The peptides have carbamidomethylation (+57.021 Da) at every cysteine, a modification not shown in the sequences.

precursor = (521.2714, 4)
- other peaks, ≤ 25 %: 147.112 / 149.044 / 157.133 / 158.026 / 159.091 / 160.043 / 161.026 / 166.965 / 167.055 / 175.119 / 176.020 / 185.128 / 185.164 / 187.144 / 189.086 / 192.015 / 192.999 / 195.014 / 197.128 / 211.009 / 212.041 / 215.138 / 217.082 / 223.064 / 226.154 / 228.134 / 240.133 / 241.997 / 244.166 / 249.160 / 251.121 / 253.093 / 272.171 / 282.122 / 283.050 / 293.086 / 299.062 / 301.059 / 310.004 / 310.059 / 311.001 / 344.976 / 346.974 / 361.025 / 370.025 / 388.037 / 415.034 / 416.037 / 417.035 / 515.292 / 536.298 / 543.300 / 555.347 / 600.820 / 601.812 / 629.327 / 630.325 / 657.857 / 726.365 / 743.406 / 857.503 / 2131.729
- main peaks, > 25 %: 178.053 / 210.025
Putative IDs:
1. AKDHESTLEEVNRLQGQK - 60%
2. none of these - 40%
Neutral mass: 2081.056 Da
Annotated peaks: 147.112: y1 | 536.298: y9(2+) | 600.820: y10(2+)

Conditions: The sample under study is from Arabidopsis thaliana. Sample details: material: seedlings, GFP immunoprecipitate. Proteins were subjected to digestion with trypsin. The mass spectrometer used for acquisition was Q Exactive Plus.